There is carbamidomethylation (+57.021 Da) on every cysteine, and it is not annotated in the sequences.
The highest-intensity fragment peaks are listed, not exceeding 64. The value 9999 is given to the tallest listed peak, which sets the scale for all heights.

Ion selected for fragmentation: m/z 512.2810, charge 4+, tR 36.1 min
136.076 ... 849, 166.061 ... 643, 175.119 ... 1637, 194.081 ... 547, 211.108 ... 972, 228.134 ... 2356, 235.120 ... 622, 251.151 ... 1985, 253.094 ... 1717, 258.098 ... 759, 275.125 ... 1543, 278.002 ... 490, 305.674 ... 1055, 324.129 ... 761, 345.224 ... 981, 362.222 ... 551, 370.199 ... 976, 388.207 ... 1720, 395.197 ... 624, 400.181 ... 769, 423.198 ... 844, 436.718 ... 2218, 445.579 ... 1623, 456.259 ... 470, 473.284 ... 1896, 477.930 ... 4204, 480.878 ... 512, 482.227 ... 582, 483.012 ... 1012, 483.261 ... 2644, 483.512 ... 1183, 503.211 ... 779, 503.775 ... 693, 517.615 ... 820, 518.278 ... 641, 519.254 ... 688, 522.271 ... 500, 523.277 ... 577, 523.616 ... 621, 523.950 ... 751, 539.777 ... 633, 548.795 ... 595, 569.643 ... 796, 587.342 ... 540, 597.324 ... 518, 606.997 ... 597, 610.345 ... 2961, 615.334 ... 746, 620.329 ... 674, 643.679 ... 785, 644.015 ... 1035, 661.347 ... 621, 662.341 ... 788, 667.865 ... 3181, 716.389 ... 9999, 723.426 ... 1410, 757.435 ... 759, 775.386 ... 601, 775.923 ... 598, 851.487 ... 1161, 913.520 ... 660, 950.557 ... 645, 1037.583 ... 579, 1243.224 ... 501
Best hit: VQIHHPPEASVQIHQVAR, probability 99%
Modified residues: none | Theoretical neutral mass: 2045.0919 Da | Precursor error: +1.5 ppm | Share of listed intensity explained: 63% | Protein: Latent-transforming growth factor beta-binding protein 2 (Ltbp2, O08999) | Neutral mass: 2045.095 Da | Order not fixed by the main ion series: V1-Q2, I3-H4, P7-A9, V16-A17
What each peak is: 175.119 -> y1, 211.108 -> b2-NH3, 228.134 -> b2, 235.120 -> internal HP, 251.151 -> internal IH, 275.125 -> internal HH, 305.674 -> y5 2+, 345.224 -> y3, 362.222 -> y6 2+, 388.207 -> internal IHH, 445.579 -> y12 3+, 456.259 -> y4-NH3, 473.284 -> y4, 477.930 -> y13 3+, 482.227 -> internal PPEAS, 523.616 -> y14 3+, 523.950 -> y14 3+ M+1, 539.777 -> b10-H2O 2+, 587.342 -> a5, 597.324 -> b5-H2O, 606.997 -> y16 3+, 610.345 -> y5, 615.334 -> b5, 662.341 -> b12 2+, 667.865 -> y12 2+, 716.389 -> y13 2+, 723.426 -> y6, 775.923 -> y14-H2O 2+, 851.487 -> y7, 950.557 -> y8, 1037.583 -> y9

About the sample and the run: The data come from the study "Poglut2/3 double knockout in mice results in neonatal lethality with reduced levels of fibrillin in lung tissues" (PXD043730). Taxonomy: Mus musculus. Digestion protease: trypsin. Setup: Q Exactive, HCD.